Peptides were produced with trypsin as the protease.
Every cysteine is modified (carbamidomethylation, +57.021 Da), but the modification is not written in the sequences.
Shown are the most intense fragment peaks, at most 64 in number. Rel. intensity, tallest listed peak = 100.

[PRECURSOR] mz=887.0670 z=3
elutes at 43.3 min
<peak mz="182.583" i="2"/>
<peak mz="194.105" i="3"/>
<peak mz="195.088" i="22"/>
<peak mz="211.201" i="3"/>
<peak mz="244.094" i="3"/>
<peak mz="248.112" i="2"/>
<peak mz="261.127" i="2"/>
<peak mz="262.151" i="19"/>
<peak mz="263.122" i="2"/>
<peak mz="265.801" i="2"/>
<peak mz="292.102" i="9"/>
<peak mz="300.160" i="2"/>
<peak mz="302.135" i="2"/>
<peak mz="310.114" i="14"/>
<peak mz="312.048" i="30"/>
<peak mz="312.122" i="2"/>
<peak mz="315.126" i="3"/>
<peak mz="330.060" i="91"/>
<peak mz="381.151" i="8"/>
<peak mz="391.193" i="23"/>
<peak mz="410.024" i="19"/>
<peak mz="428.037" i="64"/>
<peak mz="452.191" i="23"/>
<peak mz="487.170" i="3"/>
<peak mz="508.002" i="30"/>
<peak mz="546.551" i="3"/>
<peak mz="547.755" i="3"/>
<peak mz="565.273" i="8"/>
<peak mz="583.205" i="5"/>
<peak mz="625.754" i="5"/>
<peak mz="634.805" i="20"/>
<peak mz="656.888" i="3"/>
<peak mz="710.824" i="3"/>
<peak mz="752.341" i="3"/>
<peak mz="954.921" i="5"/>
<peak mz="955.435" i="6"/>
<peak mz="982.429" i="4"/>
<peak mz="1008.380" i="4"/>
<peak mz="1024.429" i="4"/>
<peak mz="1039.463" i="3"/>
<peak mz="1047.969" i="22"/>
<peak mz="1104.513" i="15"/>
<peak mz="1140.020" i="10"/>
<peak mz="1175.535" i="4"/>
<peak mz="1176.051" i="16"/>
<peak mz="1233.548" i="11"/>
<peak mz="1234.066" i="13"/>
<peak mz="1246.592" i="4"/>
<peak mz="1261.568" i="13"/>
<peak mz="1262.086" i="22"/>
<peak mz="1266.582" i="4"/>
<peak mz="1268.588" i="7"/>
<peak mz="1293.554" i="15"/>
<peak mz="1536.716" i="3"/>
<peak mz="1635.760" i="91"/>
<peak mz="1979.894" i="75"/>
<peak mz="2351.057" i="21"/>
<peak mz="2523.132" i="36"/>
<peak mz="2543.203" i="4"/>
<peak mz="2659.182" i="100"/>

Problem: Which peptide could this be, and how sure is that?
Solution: HGDAALDAASDSVRPLTVCGCDESR
Match confidence: 0.99

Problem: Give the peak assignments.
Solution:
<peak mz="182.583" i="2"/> unknown
<peak mz="194.105" i="3"/> unknown
<peak mz="195.088" i="22"/> b2
<peak mz="211.201" i="3"/> unknown
<peak mz="244.094" i="3"/> int. GDA
<peak mz="248.112" i="2"/> unknown
<peak mz="261.127" i="2"/> unknown
<peak mz="262.151" i="19"/> y2
<peak mz="263.122" i="2"/> unknown
<peak mz="265.801" i="2"/> unknown
<peak mz="292.102" i="9"/> b3-H2O
<peak mz="300.160" i="2"/> unknown
<peak mz="302.135" i="2"/> int. DSV
<peak mz="310.114" i="14"/> b3
<peak mz="312.048" i="30"/> unknown
<peak mz="312.122" i="2"/> unknown
<peak mz="315.126" i="3"/> unknown
<peak mz="330.060" i="91"/> unknown
<peak mz="381.151" i="8"/> b4
<peak mz="391.193" i="23"/> y3
<peak mz="410.024" i="19"/> unknown
<peak mz="428.037" i="64"/> unknown
<peak mz="452.191" i="23"/> b5
<peak mz="487.170" i="3"/> unknown
<peak mz="508.002" i="30"/> unknown
<peak mz="546.551" i="3"/> unknown
<peak mz="547.755" i="3"/> unknown
<peak mz="565.273" i="8"/> b6
<peak mz="583.205" i="5"/> unknown
<peak mz="625.754" i="5"/> unknown
<peak mz="634.805" i="20"/> unknown
<peak mz="656.888" i="3"/> unknown
<peak mz="710.824" i="3"/> unknown
<peak mz="752.341" i="3"/> unknown
<peak mz="954.921" i="5"/> y17²⁺
<peak mz="955.435" i="6"/> unknown
<peak mz="982.429" i="4"/> unknown
<peak mz="1008.380" i="4"/> unknown
<peak mz="1024.429" i="4"/> b11
<peak mz="1039.463" i="3"/> y19-NH3²⁺
<peak mz="1047.969" i="22"/> y19²⁺
<peak mz="1104.513" i="15"/> y20²⁺
<peak mz="1140.020" i="10"/> y21²⁺
<peak mz="1175.535" i="4"/> y22²⁺
<peak mz="1176.051" i="16"/> unknown
<peak mz="1233.548" i="11"/> unknown
<peak mz="1234.066" i="13"/> unknown
<peak mz="1246.592" i="4"/> unknown
<peak mz="1261.568" i="13"/> y24²⁺
<peak mz="1262.086" i="22"/> unknown
<peak mz="1266.582" i="4"/> unknown
<peak mz="1268.588" i="7"/> unknown
<peak mz="1293.554" i="15"/> y11
<peak mz="1536.716" i="3"/> unknown
<peak mz="1635.760" i="91"/> y14
<peak mz="1979.894" i="75"/> y18
<peak mz="2351.057" i="21"/> unknown
<peak mz="2523.132" i="36"/> unknown
<peak mz="2543.203" i="4"/> unknown
<peak mz="2659.182" i="100"/> parent

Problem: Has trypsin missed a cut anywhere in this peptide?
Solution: Count: 0.

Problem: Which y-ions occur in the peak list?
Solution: y2, y3, y11, y14, y17, y18, y19, y20, y21, y22 and y24.

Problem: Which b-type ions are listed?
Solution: b2, b3, b4, b5, b6 and b11.